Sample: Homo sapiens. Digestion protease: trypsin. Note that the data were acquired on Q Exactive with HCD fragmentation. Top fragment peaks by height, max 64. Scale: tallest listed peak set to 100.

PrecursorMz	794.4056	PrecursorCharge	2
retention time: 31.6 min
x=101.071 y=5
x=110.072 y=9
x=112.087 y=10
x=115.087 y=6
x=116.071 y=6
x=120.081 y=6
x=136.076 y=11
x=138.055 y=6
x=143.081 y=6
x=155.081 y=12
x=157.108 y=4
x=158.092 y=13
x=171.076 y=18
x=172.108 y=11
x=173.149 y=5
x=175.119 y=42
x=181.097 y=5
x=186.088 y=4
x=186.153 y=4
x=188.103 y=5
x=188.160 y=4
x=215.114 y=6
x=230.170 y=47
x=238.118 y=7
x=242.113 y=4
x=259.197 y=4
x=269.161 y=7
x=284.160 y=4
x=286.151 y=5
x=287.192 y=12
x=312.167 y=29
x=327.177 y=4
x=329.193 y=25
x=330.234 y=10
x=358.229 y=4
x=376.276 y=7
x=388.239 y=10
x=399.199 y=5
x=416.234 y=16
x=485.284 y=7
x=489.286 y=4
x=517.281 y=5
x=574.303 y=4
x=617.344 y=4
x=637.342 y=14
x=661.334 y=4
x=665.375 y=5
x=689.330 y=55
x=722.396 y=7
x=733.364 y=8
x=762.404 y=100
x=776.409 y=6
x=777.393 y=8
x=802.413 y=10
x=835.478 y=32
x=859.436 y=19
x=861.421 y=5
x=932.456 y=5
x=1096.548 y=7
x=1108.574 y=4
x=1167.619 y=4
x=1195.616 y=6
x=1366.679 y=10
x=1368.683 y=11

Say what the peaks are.
112.087 imm R-NH3 | 157.108 y1-H2O | 158.092 y1-NH3 | 175.119 y1 | 215.114 y2-NH3 | 230.170 cleaved tag | 259.197 a1 | 287.192 b1 | 312.167 y3-NH3 | 329.193 y3 | 388.239 a2 | 416.234 b2 | 485.284 y5 | 489.286 a3 | 517.281 b3 | 574.303 b4 | 661.334 a5 | 665.375 y7-CH4SO | 689.330 b5 | 722.396 y8-CH4SO | 762.404 precursor-CH4SO^2 | 802.413 b6 | 835.478 y9-CH4SO | 859.436 b7 | 1096.548 b10-CH4SO | 1108.574 y12-CH4SO | 1195.616 b11-CH4SO

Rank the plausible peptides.
[TMT6plex]-GETGDLGPM[Oxidation]GVPGR
Posterior probability: 99%

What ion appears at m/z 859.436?
m/z 859.436 is due to b7, that is, the first 7 residues (GETGDLG), charge 1+.

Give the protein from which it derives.
Collagen alpha-3(VI) chain (COL6A3, P12111), residues 2171 to 2184.